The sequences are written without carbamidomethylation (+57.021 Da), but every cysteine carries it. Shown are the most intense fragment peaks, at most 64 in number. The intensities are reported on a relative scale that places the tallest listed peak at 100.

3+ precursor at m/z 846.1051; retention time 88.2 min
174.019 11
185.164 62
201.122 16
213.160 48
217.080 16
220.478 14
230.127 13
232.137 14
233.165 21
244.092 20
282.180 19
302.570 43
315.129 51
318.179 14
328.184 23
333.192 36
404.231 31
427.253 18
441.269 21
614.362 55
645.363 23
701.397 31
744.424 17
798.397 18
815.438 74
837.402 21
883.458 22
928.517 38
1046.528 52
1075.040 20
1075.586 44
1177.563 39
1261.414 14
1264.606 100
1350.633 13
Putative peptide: VLVDIGFLSDEGSEFLNSPIAWK
Est. probability: 90%
PTMs: none
Explained intensity: 57%
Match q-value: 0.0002
Protein match: Saccharopine dehydrogenase [NADP(+), L-glutamate-forming] (ASPBRDRAFT_75673, A0A1L9UHD6)
Precursor neutral mass: 2535.293 Da
Residues the ladder does not order: V1-L2, V3-D4, I5-F7, L8-E14, P19-I20, W22-K23
Annotation:
174.019 11 unassigned
185.164 62 a(2)
201.122 16 internal LS
213.160 48 b(2)
217.080 16 internal SE
220.478 14 unassigned
230.127 13 unassigned
232.137 14 unassigned
233.165 21 unassigned
244.092 20 unassigned
282.180 19 internal PIA
302.570 43 unassigned
315.129 51 unassigned
318.179 14 internal IGF
328.184 23 internal LVD
333.192 36 y(2)
404.231 31 y(3)
427.253 18 b(4)
441.269 21 internal LVDI
614.362 55 y(5)
645.363 23 unassigned
701.397 31 y(6)
744.424 17 b(7)
798.397 18 unassigned
815.438 74 y(7)
837.402 21 unassigned
883.458 22 unassigned
928.517 38 y(8)
1046.528 52 y(19)-H2O^2+
1075.040 20 unassigned
1075.586 44 y(9)
1177.563 39 unassigned
1261.414 14 unassigned
1264.606 100 unassigned
1350.633 13 unassigned

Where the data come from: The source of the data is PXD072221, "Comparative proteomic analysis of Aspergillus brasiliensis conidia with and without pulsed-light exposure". Origin (species): Aspergillus brasiliensis CBS 101740. Sample details: strain: CBS 101740; material: conidia; treatment: pulsed light; dose: 1.24 J/cm2. Cleaved with trypsin. The data come from Q Exactive HF.